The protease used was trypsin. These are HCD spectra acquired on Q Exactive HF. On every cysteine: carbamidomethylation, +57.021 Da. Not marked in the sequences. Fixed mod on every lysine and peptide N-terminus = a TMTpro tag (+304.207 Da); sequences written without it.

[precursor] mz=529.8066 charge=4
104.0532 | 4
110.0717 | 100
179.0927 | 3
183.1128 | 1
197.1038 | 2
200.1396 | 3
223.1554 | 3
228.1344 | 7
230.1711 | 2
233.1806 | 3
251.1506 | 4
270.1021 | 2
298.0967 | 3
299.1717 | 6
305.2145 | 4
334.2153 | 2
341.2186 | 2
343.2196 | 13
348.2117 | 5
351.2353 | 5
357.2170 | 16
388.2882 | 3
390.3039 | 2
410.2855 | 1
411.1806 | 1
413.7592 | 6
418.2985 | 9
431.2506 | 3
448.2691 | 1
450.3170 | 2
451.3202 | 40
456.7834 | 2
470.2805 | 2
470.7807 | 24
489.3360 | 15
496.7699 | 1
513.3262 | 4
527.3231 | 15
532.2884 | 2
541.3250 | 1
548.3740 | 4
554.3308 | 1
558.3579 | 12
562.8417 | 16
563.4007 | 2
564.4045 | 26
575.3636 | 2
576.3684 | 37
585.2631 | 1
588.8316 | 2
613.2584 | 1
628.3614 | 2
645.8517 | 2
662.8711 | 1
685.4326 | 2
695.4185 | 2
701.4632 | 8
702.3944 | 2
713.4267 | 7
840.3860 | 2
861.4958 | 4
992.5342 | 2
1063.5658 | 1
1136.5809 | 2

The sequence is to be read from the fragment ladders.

At charge 4+, a precursor m/z of 529.8066 gives a neutral mass of 2115.197 Da.

y ions read from the C-terminal end; the starting point is water plus a proton (19.018):
y1 451.3202: +432.3024 = K(+304.21)
y2 564.4045: +113.0843 = L/I
y3 701.4632: +137.0587 = H
y4 861.4958: +160.0326 = C(+57.02)
y5 992.5342: +131.0384 = M
y6 1063.5658: +71.0316 = A
Subtracting the last y ion from MH+: 1052.64 = a gap of unknown composition

b series, N-terminal residue first, counted from a proton (1.007):
b1 418.2985: +417.2912 = L/I with the terminal +304.21
b2 489.3360: +71.0375 = A
b3 576.3684: +87.0324 = S
b4 713.4267: +137.0583 = H

Across the two ladders, b 713.4267 to the complement of y 1063.5658: 340.22 = a gap of unknown composition

Combined: LASH[340.22 Da]AMCHLK. These steps give only the mass of each gap. Leu and Ile weigh the same, so both are written L.

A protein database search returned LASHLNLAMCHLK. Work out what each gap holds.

340.22 = LNL (calculated 340.211)
Calculated mass 2115.194 Da; observed 2115.197 Da.

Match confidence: confident
Fragment matches: y1 at 451.3202 | y2 at 564.4045 | y3 at 701.4632 | y3^2+ at 351.2353 | y4 at 861.4958 | y4^2+ at 431.2506 | y5 at 992.5342 | y5^2+ at 496.7699 | y6 at 1063.5658 | y6^2+ at 532.2884 | y7^2+ at 588.8316 | y8^2+ at 645.8517 | y9^2+ at 702.3944 | b1 at 418.2985 | b2 at 489.3360 | b3 at 576.3684 | b4 at 713.4267 | b4^2+ at 357.2170 | b5^2+ at 413.7592 | b6^2+ at 470.7807 | b7^2+ at 527.3231 | b8^2+ at 562.8417 | b9^2+ at 628.3614 | b3-18 at 558.3579 | b4-18 at 695.4185 | b4-18^2+ at 348.2117 | b8-17^2+ at 554.3308 | a1 at 390.3039 | a3 at 548.3740 | a4 at 685.4326 | int. LN-28 at 200.1396 | int. HL-28 at 223.1554 | int. LN at 228.1344 | int. HL at 251.1506 | int. CH-28 at 270.1021 | int. CH at 298.0967 | int. NLA at 299.1717 | int. LNL at 341.2186 | int. CHL at 411.1806 | imm(M) at 104.0532 | imm(H) at 110.0717 | tag ion at 305.2145